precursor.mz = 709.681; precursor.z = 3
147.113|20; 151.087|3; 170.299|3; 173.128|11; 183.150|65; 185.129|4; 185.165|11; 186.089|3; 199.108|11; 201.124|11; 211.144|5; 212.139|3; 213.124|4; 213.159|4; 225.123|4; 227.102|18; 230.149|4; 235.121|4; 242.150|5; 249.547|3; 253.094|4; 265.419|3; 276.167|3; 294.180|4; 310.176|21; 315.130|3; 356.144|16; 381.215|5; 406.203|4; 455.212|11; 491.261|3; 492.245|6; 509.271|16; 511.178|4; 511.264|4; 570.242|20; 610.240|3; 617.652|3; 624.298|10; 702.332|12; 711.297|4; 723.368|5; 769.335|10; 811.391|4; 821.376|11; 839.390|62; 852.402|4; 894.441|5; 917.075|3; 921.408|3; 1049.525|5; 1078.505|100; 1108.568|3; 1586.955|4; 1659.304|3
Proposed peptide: KTVEEDHPIPEEVDQAYK, probability 99%
Modifications: none; Formula: C93H143N23O34; Calculated monoisotopic mass: 2126.0168 Da; Cleavages seen: 11 of 17; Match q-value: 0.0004; Protein match: Plasma membrane ATPase (SMACR_02399, A0A8S8ZI81); Protein's organism: Sordaria macrospora; Neutral mass: 2126.021 Da
Labelled peaks:
1078.51	y_9
183.15	PI-CO internal
839.39	b_7
310.18	y_2
147.11	y_1
570.24	PEEVD internal
227.10	PE internal
356.14	PEE internal
509.27	y_4
702.33	b_6
455.21	PEEV internal
173.13	TV-CO internal
199.11	PE-CO internal
201.12	TV internal
821.38	b_7-H2O
624.30	y_5
492.25	y_4-NH3
211.14	PI internal
381.22	y_3
723.37	y_6
1049.53	b_9
253.09	DH internal
230.15	b_2
511.18	EEDH internal
852.40	y_7
213.12	b_2-NH3
811.39	a_7
212.14	b_2-H2O
315.13	DQA internal
491.26	y_4-H2O

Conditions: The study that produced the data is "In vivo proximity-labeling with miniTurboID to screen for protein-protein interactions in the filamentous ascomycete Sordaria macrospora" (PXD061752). Material from Sordaria macrospora was analysed. Proximity labeling (BioID) with a smaller miniTurboID biotin ligase was tested in the filamentous fungus Sordaria macrospora, using the STRIPAK interactor SCI1 as bait. Strains expressing SCI1-TurboID, SCI1-miniTurboID (complementing a sci1 deletion) or free TurboID (control) were grown in three biological replicates, and biotinylated proteins were enriched and identified by label-free LC-MS. The protein sample was treated with trypsin for digestion. Measured on Q Exactive HF. Peaks come from MaxQuant's processed lists, in which most multiply charged fragments are given as 1+.